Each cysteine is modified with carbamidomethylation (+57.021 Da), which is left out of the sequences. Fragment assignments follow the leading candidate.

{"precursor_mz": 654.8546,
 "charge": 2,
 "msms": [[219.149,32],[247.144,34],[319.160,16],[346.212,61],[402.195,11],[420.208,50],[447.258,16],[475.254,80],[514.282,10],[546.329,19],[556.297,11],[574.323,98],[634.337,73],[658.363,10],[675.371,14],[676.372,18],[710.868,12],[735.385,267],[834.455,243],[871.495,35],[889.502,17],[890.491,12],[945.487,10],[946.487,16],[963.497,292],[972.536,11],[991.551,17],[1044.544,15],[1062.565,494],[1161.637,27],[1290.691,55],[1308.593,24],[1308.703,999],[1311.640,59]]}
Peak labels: y3 at 319.160, y4 at 420.208, y5 at 634.337, y6 at 735.385, y7 at 834.455, y8 at 963.497, y9 at 1062.565, y10 at 1161.637, b2 at 247.144, b3 at 346.212, b4 at 475.254, b5 at 574.323, b6 at 675.371, b7 at 889.502, y4-H2O at 402.195, y8-H2O at 945.487, b7-H2O at 871.495, b8-H2O at 972.536, a2 at 219.149, a4 at 447.258, a5 at 546.329, parent at 1308.703
Rank 1: FVVEVTK(hib)TDGK, probability 90%
Formula: C59H97N13O20
Calculated monoisotopic mass: 1307.6973 Da
Precursor error: -2.0 ppm
Share of listed intensity explained: 92%
Bond coverage: 8 of 10
Observed mass: 1307.695 Da

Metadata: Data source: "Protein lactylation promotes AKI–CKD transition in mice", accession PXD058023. Sample from Mus musculus. Conditions of this sample: material: kidney. Digestion of the proteins employed trypsin. The instrument used was timsTOF Pro. The peak lists were processed by MaxQuant, which moves fragments of known charge to their 1+ m/z.